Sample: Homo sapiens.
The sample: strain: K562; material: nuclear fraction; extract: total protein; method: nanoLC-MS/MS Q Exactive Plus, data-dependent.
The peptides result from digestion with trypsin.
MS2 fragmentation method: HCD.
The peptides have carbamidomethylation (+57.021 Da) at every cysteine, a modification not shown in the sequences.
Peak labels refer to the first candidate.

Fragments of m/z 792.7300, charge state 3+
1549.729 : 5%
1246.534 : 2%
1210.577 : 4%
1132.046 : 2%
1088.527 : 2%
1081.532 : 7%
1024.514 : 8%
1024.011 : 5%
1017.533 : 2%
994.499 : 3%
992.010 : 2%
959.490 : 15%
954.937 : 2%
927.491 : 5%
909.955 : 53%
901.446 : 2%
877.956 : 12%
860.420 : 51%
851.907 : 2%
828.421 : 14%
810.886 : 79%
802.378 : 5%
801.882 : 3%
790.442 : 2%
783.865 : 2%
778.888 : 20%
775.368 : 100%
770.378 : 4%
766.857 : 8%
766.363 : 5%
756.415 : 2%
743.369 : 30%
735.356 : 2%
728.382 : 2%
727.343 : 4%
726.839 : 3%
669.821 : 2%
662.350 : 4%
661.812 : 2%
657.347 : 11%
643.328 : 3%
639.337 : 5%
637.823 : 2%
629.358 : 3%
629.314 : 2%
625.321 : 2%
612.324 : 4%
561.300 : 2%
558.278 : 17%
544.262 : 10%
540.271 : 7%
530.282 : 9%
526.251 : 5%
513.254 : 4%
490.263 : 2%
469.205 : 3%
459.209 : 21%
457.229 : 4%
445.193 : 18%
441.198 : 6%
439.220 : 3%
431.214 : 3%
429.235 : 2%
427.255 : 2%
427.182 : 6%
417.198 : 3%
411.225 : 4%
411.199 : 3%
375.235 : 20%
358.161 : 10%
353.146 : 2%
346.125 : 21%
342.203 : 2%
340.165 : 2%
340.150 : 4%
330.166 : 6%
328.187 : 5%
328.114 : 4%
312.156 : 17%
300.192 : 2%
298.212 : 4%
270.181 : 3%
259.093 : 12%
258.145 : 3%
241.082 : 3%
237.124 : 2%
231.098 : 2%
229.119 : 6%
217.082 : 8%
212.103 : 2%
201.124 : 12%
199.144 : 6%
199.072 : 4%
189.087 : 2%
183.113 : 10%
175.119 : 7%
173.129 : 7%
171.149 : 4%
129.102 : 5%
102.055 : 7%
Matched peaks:
175.119  y1 +R
375.235  y3 +SL
490.263  y4 +D
561.300  y5 +A
662.350  y6 +T
790.442  y7 +K
994.499  y9 +GM[+15.9949]
1081.532  y10 +S
1210.577  y11 +E
669.821  y12 2+ +Q
726.839  y13 2+ +N
1549.729  y14 +P
775.368  y14 2+
810.886  y15 2+ +A
860.420  y16 2+ +V
909.955  y17 2+ +V
959.490  y18 2+ +V
1024.011  y19 2+ +E
1088.527  y20 2+ +E
1132.046  y21 2+ +S
201.124  b2 +LS
330.166  b3 +E
459.209  b4 +E
558.278  b5 +V
657.347  b6 +V
756.415  b7 +V
237.124  y4-NH3 2+
1017.533  y10-CH4SO
637.823  y12-CH4SO 2+
743.369  y14-CH4SO 2+
766.363  y14-H2O 2+
766.857  y14-NH3 2+
778.888  y15-CH4SO 2+
801.882  y15-H2O 2+
802.378  y15-NH3 2+
828.421  y16-CH4SO 2+
851.907  y16-NH3 2+
877.956  y17-CH4SO 2+
901.446  y17-NH3 2+
927.491  y18-CH4SO 2+
992.010  y19-CH4SO 2+
183.113  b2-H2O
312.156  b3-H2O
441.198  b4-H2O
540.271  b5-H2O
639.337  b6-H2O
173.129  a2
431.214  a4
530.282  a5
171.149  internal VV-CO
189.087  internal SE-CO
199.072  internal SE-H2O
199.144  internal VV
212.103  internal PN
217.082  internal SE
229.119  internal EV
231.098  internal EE-CO
241.082  internal EE-H2O
259.093  internal EE
270.181  internal VVA
298.212  internal VVV
328.114  internal SEE-H2O
328.187  internal EVV
340.150  internal EEV-H2O
346.125  internal SEE
358.161  internal EEV
411.199  internal APNQ
427.255  internal EVVV
445.193  internal SEEV
457.229  internal EEVV
469.205  internal PNQE
102.055  immonium E
727.343  y13 2+ isotope
1024.514  y19 2+ isotope
Best hit: LSEEVVVAPNQESGM[+15.9949]KTADSLR
Confidence: near certain
Chemical formula: C98H166N28O38S
Theoretical neutral mass: 2375.1639 Da
Organism: Homo sapiens
Measured neutral mass: 2375.168 Da
Order not fixed by the main ion series: G14-M15, S20-L21